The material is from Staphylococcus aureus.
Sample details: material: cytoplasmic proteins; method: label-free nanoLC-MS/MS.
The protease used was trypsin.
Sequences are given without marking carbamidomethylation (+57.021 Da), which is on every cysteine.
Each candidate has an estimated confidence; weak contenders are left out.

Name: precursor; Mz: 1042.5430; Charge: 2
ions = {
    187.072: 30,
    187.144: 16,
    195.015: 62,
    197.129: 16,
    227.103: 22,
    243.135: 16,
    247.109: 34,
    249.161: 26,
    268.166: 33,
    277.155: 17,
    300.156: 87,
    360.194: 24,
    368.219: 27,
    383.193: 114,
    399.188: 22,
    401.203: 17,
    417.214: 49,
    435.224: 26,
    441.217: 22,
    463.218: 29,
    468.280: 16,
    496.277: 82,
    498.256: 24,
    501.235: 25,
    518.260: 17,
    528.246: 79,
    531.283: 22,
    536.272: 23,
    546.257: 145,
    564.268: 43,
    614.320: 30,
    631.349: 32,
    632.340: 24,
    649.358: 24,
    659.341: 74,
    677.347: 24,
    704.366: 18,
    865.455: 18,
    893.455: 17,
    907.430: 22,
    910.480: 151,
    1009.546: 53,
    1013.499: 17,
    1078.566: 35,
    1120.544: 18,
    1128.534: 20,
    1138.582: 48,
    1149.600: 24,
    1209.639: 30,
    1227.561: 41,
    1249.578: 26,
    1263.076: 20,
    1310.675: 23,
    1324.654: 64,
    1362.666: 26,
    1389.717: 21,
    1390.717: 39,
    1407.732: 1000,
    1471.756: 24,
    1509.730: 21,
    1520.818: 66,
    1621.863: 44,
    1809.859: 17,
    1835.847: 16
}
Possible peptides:
1. EGLYTIPTAEVPLTNFYR - 99%
PTMs: none; Elemental formula: C97H146N22O29; Monoisotopic mass: 2083.0626 Da; Precursor error: +4.2 ppm; Backbone bonds with an ion: 10 of 17; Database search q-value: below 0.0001; From protein: Serine--tRNA ligase (serS, P61083); Location: 224-241; Taxon: Staphylococcus aureus; Order not fixed by the main ion series: E1-G2, P12-R18
Labelled peaks: b2 = 187.072 | VP internal = 197.129 | b3 = 300.156 | PTAE internal = 399.188 | TAEV internal = 401.203 | a4 = 435.224 | b4 = 463.218 | PTAEV internal = 498.256 | a5 = 536.272 | b5-H2O = 546.257 | b5 = 564.268 | a6 = 649.358 | b6-H2O = 659.341 | b6 = 677.347 | y12²⁺ = 704.366 | y7-NH3 = 893.455 | y7 = 910.480 | y8 = 1009.546 | y9 = 1138.582 | y10 = 1209.639 | y11 = 1310.675 | y12-H2O = 1389.717 | y12-NH3 = 1390.717 | y12 = 1407.732 | y13 = 1520.818 | y14 = 1621.863
Looks chimeric with: YIADNFLENVEQFNDVR (2+), giving b2 = 277.155 | y7 = 907.430 | y9 = 1120.544 | y10 = 1249.578 | y11 = 1362.666 | y12 = 1509.730